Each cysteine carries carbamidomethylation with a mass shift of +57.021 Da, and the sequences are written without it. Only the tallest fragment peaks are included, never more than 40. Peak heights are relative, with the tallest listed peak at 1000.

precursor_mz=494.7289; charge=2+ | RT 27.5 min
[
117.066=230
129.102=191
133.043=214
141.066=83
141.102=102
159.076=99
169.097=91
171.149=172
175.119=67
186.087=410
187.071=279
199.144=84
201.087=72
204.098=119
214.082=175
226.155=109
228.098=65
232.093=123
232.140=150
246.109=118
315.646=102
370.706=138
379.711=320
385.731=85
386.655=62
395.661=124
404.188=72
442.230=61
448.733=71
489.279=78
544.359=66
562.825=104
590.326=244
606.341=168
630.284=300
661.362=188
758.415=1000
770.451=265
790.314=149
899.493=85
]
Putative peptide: VVCPEGDGR
Posterior probability: 99%
Modifications: only the fixed ones
Elemental formula: C39H65N13O15S
Mass error: -1.1 ppm
Intensity explained: 23%
Protein match: Protease 1 (P15636)
Measured neutral mass: 987.443 Da
Termini: one end was not made by the enzyme
Stretches of unproven order: P4-E5, G6-D7
Assigned peaks: imm(C(cam)) = 133.043 | a2 = 171.149 | y1 = 175.119 | b2 = 199.144 | y2 = 232.140 | y6++ = 315.646 | y7-H2O++ = 386.655 | y7++ = 395.661 | y4 = 404.188 | y6 = 630.284 | y7 = 790.314

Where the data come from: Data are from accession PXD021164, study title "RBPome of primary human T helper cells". The analysed material came from Homo sapiens. Proteins were proteolysed with trypsin. Instrument used: Q Exactive HF. Fragmentation used: HCD.